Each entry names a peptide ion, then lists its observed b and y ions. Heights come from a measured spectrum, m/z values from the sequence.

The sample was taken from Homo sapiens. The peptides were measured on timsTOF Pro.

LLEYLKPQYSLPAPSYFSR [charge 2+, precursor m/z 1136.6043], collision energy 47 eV
(356.22, 81.5) b3
(519.28, 89.2) b4
(572.28, 100.0) y4
(632.37, 76.9) b5
(756.37, 44.6) y6
(760.46, 90.8) b6
(924.46, 60.0) y8
(1037.54, 35.4) y9
(1124.57, 44.6) y10
(1348.75, 33.8) b11
(1512.75, 63.1) y13

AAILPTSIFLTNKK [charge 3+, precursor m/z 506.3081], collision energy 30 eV
(256.17, 40.1) b3
(302.19, 59.9) y5²⁺
(369.25, 32.0) b4
(389.25, 15.7) y3
(466.30, 20.3) b5
(475.79, 22.7) y8²⁺
(490.30, 53.5) y4
(526.31, 35.5) y9²⁺
(574.84, 41.3) y10²⁺
(603.38, 57.0) y5
(631.38, 100.0) y11²⁺
(654.38, 25.6) b7
(687.92, 14.0) y12²⁺
(750.45, 32.6) y6
(863.53, 24.4) y7
(950.57, 51.2) y8
(1051.61, 37.2) y9
(1148.67, 25.6) y10

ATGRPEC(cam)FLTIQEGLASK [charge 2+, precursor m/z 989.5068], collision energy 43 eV
(234.14, 36.5) y2
(386.21, 100.0) b4
(475.29, 62.2) y5
(604.33, 48.7) y6
(612.31, 68.9) b6
(732.39, 55.4) y7
(919.41, 62.2) b8

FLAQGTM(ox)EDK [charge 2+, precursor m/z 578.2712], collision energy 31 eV
(261.16, 93.3) b2
(332.20, 66.7) b3
(391.18, 100.0) y3
(538.22, 14.7) y4
(639.27, 73.3) y5
(696.29, 50.7) y6
(824.35, 37.3) y7
(895.38, 96.0) y8
(1008.47, 76.0) y9

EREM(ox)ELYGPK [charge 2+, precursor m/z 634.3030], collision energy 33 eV
(244.17, 58.6) y2
(286.15, 36.4) b2
(301.19, 100.0) y3
(464.25, 53.6) y4
(562.23, 34.3) b4
(577.33, 50.7) y5
(691.27, 55.7) b5
(706.38, 56.4) y6
(804.36, 38.6) b6
(967.42, 45.0) b7
(982.46, 35.7) y8
(1024.44, 7.9) b8

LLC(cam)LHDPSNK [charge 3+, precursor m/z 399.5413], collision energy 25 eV
(261.16, 77.9) y2
(348.19, 66.3) y3
(349.17, 69.8) y6²⁺
(387.21, 69.8) b3
(405.71, 48.8) y7²⁺
(445.24, 74.4) y4
(542.27, 100.0) y9²⁺
(560.27, 55.8) y5
(697.33, 58.2) y6
(752.38, 34.9) b6
(810.41, 77.9) y7
(936.46, 87.2) b8

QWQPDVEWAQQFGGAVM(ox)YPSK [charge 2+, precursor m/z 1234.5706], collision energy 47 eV
(315.15, 27.0) b2
(331.20, 64.0) y3
(443.20, 100.0) b3
(494.26, 42.0) y4
(540.26, 44.0) b4
(641.30, 82.0) y5
(655.28, 68.0) b5
(740.36, 24.0) y6
(754.35, 53.0) b6
(811.40, 75.0) y7
(883.39, 24.0) b7
(925.44, 49.0) y9
(1069.47, 51.0) b8
(1072.51, 31.0) y10
(1140.51, 59.0) b9
(1200.57, 44.0) y11
(1328.63, 10.0) y12
(1399.67, 36.0) y13
(1543.70, 22.0) b12

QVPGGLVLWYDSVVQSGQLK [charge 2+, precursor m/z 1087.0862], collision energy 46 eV
(325.19, 100.0) b3
(388.26, 39.0) y3
(439.23, 26.7) b5
(445.28, 77.1) y4
(532.31, 9.5) y5
(552.31, 41.9) b6
(651.38, 86.7) b7
(660.37, 40.9) y6
(759.44, 63.8) y7
(764.47, 75.2) b8
(858.50, 20.0) y8
(945.54, 36.2) y9
(950.55, 21.9) b9
(1060.56, 41.9) y10
(1113.61, 53.3) b10
(1223.63, 42.8) y11
(1228.64, 33.3) b11
(1409.71, 40.0) y12
(1414.74, 31.4) b13
(1522.79, 11.4) y13

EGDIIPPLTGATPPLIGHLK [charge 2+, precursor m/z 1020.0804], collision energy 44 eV
(260.20, 32.1) y2
(302.10, 39.2) b3
(397.26, 28.2) y3
(415.18, 82.9) b4
(454.28, 47.0) y4
(528.27, 100.0) b5
(567.36, 24.3) y5
(625.32, 38.7) b6
(722.37, 6.6) b7
(835.46, 27.1) b8
(874.55, 31.5) y8
(936.50, 32.1) b9
(975.60, 19.3) y9
(993.53, 32.6) b10
(1046.64, 11.6) y10
(1064.56, 40.3) b11
(1103.66, 17.7) y11
(1165.61, 5.5) b12
(1204.70, 6.1) y12
(1317.79, 30.4) y13
(1414.84, 19.3) y14
(1511.89, 25.4) y15
(1585.88, 29.3) b16
(1624.98, 24.3) y16